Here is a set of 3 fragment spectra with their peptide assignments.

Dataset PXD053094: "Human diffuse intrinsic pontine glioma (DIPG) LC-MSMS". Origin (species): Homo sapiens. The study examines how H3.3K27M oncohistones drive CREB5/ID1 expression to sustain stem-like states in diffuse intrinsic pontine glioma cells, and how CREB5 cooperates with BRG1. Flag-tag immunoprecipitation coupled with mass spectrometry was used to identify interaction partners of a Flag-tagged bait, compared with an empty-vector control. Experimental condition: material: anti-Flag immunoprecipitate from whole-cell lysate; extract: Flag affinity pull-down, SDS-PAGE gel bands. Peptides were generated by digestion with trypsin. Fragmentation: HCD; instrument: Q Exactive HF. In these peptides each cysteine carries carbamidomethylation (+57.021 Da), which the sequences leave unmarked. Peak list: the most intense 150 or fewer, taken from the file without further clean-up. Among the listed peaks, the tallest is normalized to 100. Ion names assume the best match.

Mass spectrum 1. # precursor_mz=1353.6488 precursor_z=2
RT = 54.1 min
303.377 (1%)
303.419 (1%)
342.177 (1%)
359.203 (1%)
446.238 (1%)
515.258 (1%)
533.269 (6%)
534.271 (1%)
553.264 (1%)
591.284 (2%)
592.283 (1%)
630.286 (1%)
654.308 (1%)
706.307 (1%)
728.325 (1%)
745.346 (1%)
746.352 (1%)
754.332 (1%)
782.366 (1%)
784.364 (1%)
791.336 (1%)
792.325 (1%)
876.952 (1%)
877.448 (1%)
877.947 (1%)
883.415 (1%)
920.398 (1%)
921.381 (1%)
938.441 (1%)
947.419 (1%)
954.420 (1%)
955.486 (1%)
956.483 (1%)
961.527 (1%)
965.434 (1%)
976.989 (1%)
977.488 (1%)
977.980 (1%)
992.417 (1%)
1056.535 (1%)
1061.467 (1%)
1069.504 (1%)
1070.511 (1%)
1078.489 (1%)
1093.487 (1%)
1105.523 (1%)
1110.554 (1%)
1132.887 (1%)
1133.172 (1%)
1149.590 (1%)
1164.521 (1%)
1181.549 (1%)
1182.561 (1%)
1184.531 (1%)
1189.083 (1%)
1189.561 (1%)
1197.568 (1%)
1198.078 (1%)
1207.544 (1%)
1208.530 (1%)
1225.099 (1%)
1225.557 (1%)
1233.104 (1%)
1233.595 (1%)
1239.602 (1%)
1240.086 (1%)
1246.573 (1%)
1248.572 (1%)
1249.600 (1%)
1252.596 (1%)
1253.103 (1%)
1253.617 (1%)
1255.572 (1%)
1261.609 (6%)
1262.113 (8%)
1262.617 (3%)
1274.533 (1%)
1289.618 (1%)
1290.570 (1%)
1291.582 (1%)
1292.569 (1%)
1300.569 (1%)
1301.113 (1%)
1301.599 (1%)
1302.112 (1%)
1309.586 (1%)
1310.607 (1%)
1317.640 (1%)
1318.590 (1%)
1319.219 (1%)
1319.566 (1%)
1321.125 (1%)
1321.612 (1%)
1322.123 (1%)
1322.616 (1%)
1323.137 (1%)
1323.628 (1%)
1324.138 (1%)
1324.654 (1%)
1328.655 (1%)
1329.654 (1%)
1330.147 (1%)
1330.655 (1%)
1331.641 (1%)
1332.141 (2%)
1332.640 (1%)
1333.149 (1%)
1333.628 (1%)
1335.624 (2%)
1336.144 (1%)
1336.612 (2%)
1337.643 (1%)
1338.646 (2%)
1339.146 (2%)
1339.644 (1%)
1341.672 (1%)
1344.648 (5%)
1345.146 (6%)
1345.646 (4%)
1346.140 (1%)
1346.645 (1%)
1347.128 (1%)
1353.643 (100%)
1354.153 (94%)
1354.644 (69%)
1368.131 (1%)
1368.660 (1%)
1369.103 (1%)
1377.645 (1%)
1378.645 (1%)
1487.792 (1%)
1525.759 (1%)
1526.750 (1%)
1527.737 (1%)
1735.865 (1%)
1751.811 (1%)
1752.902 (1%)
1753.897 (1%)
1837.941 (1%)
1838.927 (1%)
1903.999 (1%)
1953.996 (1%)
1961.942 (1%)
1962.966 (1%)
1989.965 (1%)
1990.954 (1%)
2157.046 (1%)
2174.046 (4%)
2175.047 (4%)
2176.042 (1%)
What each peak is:
* 1262.113 = y26²⁺ iso1
* 1345.146 = p-H2O²⁺ iso1
* 1261.609 = y26²⁺
* 533.269 = y5
* 1344.648 = p-H2O²⁺
* 1345.646 = p-H2O²⁺ iso2
* 2174.046 = b23
* 2175.047 = b23 iso1
* 1262.617 = y26²⁺ iso2
* 2176.042 = b23 iso2
* 534.271 = y5 iso1
* 976.989 = y19²⁺
* 876.952 = y17²⁺
* 1525.759 = y15
* 1346.140 = p-H2O²⁺ iso3
* 877.448 = y17²⁺ iso1
* 977.488 = y19²⁺ iso1
* 1752.902 = y17
* 954.420 = b11
* 1753.897 = y17 iso1
* 1526.750 = y15 iso1
* 1181.549 = b13
* 955.486 = y9
* 1323.628 = y13-H2O
* 1253.103 = y26-NH3²⁺
* 745.346 = y7
* 1197.568 = y24²⁺
* 1182.561 = b13 iso1
* 359.203 = y3
* 1233.104 = y25²⁺
* 1961.942 = b21
* 1341.672 = y13
* 1198.078 = y24²⁺ iso1
* 446.238 = y4
* 1252.596 = y26-H2O²⁺
* 2157.046 = b23-NH3
* 1164.521 = b13-NH3
* 1735.865 = y17-NH3
* 1301.113 = y27-H2O²⁺
* 630.286 = y6-H2O
* 938.441 = y9-NH3
* 1189.083 = y24-NH3²⁺
* 1751.811 = b19
* 877.947 = y17²⁺ iso2
* 728.325 = y7-NH3
* 515.258 = y5-H2O
* 1056.535 = y10
* 754.332 = b9
* 746.352 = y7 iso1
* 342.177 = y3-NH3
* 956.483 = y9 iso1
* 1105.523 = y22²⁺
Ranked matches: {"SPGAPSAGEAEARPSPSTTPLPDSSPSR": 0.90}
Modifications: none
Chemical formula: C112H180N34O44
Calculated monoisotopic mass: 2705.2893 Da
Observed mass: 2705.283 Da

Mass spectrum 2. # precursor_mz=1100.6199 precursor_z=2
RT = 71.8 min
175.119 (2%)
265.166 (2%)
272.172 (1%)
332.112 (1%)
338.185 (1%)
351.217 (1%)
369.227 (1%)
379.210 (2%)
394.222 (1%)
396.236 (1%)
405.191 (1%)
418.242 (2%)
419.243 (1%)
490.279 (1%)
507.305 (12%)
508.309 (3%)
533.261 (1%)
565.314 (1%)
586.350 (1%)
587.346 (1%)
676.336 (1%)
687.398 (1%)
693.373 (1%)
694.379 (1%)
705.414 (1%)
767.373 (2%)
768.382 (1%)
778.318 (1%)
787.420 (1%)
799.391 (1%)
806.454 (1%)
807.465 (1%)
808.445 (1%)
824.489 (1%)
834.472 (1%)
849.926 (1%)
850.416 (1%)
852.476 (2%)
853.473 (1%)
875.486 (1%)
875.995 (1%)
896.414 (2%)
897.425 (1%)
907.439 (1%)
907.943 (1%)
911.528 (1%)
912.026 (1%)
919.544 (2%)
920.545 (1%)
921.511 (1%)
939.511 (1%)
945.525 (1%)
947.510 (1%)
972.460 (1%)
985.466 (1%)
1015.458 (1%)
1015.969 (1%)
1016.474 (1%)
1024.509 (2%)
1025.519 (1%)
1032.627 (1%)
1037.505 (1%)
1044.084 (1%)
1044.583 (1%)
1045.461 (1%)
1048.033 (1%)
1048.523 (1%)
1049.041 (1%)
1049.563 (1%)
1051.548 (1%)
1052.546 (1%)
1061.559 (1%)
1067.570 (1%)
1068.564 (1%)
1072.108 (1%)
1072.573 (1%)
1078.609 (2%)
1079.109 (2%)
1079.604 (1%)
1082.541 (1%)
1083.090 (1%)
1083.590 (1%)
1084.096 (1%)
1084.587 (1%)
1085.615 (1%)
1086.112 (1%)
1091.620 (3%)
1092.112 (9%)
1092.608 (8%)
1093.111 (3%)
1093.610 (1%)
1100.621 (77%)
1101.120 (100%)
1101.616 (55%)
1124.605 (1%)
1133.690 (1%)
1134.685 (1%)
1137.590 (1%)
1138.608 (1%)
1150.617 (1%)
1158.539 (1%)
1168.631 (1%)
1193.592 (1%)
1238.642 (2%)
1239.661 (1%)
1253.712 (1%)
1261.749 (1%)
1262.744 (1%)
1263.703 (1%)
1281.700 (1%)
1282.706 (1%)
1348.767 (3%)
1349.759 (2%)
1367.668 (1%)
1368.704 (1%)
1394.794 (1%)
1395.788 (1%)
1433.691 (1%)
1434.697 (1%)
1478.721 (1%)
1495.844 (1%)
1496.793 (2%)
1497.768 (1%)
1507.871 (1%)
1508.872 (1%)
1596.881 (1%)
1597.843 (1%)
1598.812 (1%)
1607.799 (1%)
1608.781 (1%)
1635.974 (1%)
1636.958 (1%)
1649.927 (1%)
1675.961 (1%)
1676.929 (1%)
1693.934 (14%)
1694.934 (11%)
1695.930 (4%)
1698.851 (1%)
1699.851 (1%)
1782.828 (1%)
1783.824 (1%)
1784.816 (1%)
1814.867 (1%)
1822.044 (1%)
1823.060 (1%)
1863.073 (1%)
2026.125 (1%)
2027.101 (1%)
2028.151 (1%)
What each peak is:
* 1101.120 = p²⁺ iso1
* 1100.621 = p²⁺
* 1101.616 = p²⁺ iso2
* 1092.112 = p-NH3²⁺
* 1092.608 = p-NH3²⁺ iso1
* 1091.620 = p-H2O²⁺
* 1093.111 = p-NH3²⁺ iso2
* 175.119 = y1
* 919.544 = b9
* 1394.794 = y12
* 1281.700 = y11
* 806.454 = b8
* 1395.788 = y12 iso1
* 1032.627 = b10
* 1676.929 = y15
* 920.545 = b9 iso1
* 2026.125 = b19
* 1282.706 = y11 iso1
* 1150.617 = y10-H2O
* 1263.703 = y11-H2O
* 1044.583 = y19²⁺ iso1
* 1093.610 = p-NH3²⁺ iso3
* 1044.084 = y19²⁺
* 1168.631 = y10
Ranked matches: {"LPAELGPQLLHKIIDGICGR": 0.90}
Modifications: only the fixed ones
Chemical formula: C98H166N28O27S
Calculated monoisotopic mass: 2199.2198 Da
Observed mass: 2199.225 Da

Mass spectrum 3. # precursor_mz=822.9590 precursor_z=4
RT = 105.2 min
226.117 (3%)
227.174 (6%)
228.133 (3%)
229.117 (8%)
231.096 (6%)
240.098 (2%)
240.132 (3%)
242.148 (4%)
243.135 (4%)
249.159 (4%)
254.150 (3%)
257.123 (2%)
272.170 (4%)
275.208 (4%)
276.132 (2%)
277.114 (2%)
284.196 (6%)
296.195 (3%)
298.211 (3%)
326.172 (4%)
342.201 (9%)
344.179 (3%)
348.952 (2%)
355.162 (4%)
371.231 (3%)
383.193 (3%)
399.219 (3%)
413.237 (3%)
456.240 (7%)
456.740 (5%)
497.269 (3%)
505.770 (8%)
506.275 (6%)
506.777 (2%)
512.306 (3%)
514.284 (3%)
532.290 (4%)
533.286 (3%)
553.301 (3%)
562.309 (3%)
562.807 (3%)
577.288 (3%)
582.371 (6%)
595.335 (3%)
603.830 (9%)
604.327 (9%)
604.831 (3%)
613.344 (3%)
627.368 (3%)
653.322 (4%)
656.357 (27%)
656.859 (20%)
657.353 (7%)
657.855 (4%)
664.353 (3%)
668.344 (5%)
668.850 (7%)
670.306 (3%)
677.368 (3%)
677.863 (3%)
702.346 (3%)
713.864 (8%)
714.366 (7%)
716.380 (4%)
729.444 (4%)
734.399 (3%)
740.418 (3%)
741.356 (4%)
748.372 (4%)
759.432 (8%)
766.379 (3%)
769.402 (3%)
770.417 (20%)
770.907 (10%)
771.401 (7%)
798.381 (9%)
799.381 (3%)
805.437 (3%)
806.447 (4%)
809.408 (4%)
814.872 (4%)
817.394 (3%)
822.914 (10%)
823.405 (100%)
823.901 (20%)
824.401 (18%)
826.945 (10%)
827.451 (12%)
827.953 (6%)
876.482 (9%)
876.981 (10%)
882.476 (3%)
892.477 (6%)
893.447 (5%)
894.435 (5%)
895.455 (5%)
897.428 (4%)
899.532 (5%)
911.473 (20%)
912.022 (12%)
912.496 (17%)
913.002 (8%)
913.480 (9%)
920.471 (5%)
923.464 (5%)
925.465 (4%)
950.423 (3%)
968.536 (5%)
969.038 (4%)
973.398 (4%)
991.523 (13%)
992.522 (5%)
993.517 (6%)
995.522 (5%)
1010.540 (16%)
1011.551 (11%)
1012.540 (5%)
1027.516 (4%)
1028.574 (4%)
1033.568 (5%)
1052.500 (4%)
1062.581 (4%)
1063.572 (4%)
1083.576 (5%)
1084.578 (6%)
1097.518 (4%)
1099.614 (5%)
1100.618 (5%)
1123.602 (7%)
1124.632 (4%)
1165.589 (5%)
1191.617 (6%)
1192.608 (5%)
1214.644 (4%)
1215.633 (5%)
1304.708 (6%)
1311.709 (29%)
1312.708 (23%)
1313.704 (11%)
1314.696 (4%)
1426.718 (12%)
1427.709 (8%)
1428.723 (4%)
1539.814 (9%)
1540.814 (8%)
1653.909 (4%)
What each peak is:
* 1311.709 = y12
* 656.357 = y12²⁺
* 1312.708 = y12 iso1
* 656.859 = y12²⁺ iso1
* 770.417 = y14²⁺
* 911.473 = b8
* 1010.540 = b9
* 1426.718 = y13
* 912.022 = y17²⁺
* 827.451 = y15²⁺ iso1
* 1313.704 = y12 iso2
* 1011.551 = b9 iso1
* 826.945 = y15²⁺
* 876.981 = y16²⁺ iso1
* 603.830 = b11-H2O²⁺
* 1539.814 = y14
* 604.327 = b11-H2O²⁺ iso1
* 876.482 = y16²⁺
* 342.201 = int ILD
* 798.381 = b7
* 1427.709 = y13 iso1
* 713.864 = y13²⁺
* 229.117 = int LD
* 505.770 = b9²⁺
* 1540.814 = y14 iso1
* 1123.602 = b10
* 456.240 = b8²⁺
* 714.366 = y13²⁺ iso1
* 668.850 = b12-NH3²⁺
* 284.196 = int LAV
* 827.953 = y15²⁺ iso2
* 227.174 = int IL
* 582.371 = y5
* 231.096 = int TE
* 506.275 = b9²⁺ iso1
* 993.517 = b9-NH3
* 668.344 = b12-H2O²⁺
* 894.435 = b8-NH3
* 1083.576 = y20²⁺
* 899.532 = y8
* 1099.614 = y10
* 1100.618 = y10 iso1
* 968.536 = y18²⁺
* 456.740 = b8²⁺ iso1
* 893.447 = b8-H2O
* 1215.633 = b23-NH3²⁺
* 1314.696 = y12 iso3
* 1428.723 = y13 iso2
* 1214.644 = y11
* 741.356 = b6
* 1028.574 = y9
* 729.444 = y6
* 243.135 = int EL
* 242.148 = int LAG
* 969.038 = y18²⁺ iso1
* 275.208 = y2
* 497.269 = b9-NH3²⁺
* 344.179 = int LTE
* 562.309 = b10²⁺
* 769.402 = b14²⁺
* 677.368 = b12²⁺
* 604.831 = b11-H2O²⁺ iso2
* 562.807 = b10²⁺ iso1
* 799.381 = b7 iso1
* 413.237 = int ELAV
* 553.301 = b10-H2O²⁺
* 257.123 = b2
* 506.777 = b9²⁺ iso2
* 240.098 = b2-NH3
Ranked matches: {"QQHYLAGLVLTELAVILDPDAEGLFGLHKK": 0.99}
Modifications: none
Chemical formula: C152H242N38O43
Calculated monoisotopic mass: 3287.7918 Da
Observed mass: 3287.807 Da